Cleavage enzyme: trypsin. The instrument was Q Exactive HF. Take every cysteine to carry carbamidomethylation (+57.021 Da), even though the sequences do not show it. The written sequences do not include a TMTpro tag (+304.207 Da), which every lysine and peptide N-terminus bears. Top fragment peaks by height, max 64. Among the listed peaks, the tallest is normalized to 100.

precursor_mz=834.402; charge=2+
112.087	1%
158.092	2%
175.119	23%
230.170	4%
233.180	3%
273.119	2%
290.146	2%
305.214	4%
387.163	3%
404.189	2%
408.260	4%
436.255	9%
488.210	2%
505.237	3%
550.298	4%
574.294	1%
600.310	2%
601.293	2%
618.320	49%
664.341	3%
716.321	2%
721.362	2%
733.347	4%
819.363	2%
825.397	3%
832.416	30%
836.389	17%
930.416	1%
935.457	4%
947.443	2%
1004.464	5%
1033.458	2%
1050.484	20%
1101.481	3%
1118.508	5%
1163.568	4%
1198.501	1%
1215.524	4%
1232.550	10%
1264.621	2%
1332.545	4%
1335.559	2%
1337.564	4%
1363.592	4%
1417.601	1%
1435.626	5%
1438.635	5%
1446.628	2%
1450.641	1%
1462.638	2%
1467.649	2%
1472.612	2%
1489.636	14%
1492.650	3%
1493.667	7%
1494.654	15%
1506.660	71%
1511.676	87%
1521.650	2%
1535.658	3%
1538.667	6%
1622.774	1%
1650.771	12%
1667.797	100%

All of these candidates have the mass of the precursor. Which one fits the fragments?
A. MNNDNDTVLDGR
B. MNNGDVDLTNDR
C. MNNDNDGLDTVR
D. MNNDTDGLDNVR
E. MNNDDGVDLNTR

B: MNNGDVDLTNDR. Compare the matched b and y ions: 8 for A, 20 for B, 8 for C, 8 for D and 10 for E.

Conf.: very high
Annotated peaks:
112.087  imm. R-NH3
158.092  y1-NH3+
175.119  y1+
273.119  y2-NH3+
290.146  y2+
305.214  whole tag
387.163  y3-NH3+
404.189  y3+
408.260  a1+
436.255  b1+
488.210  y4-NH3+
505.237  y4+
550.298  b2+
600.310  y5-H2O+
601.293  y5-NH3+
618.320  y5+
664.341  b3+
716.321  y6-NH3+
721.362  b4+
733.347  y6+
819.363  b5-NH3+
825.397  p-H2O++
832.416  y7+
836.389  b5+
930.416  y8-NH3+
935.457  b6+
947.443  y8+
1004.464  y9+
1033.458  b7-NH3+
1050.484  b7+
1101.481  y10-NH3+
1118.508  y10+
1163.568  b8+
1215.524  y11-NH3+
1232.550  y11+
1264.621  b9+
1667.797  p+